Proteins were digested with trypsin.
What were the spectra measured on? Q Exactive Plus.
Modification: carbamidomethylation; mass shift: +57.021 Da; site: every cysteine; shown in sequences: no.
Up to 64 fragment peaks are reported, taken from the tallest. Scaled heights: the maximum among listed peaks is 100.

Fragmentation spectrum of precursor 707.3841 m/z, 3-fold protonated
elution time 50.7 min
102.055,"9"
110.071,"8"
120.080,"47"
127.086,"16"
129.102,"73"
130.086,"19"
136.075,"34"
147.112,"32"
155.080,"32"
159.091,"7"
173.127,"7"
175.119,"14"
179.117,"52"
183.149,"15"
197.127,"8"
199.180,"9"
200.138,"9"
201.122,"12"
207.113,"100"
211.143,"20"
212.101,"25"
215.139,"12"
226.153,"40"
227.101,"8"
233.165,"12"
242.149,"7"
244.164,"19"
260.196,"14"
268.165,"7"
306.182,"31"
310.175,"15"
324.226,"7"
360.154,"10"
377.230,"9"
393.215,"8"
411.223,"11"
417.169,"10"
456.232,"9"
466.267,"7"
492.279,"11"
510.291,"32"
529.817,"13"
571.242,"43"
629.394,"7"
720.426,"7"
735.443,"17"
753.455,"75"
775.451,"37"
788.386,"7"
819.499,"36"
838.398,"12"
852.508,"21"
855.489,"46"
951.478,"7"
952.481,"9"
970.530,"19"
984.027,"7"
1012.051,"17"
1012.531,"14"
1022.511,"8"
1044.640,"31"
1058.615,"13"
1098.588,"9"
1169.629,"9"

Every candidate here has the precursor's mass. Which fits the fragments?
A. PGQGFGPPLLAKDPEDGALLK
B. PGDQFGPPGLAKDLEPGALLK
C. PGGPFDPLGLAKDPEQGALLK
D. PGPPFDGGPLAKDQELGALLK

Answer: C, PGGPFDPLGLAKDPEQGALLK.

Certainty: confident, 99%
Marked peaks: imm(E) (102.055) | imm(F) (120.080) | a2 (127.086) | y1-H2O (129.102) | y1-NH3 (130.086) | y1 (147.112) | b2 (155.080) | b3 (212.101) | internal GLA (242.149) | y2 (260.196) | internal PLG (268.165) | internal PFD (360.154) | b5 (456.232) | b6 (571.242) | y6 (629.394) | y15++ (775.451) | b9 (838.398) | y8 (855.489) | b10 (951.478) | y9 (970.530) | y20++ (1012.051) | b11 (1022.511) | y10 (1098.588) | y11 (1169.629)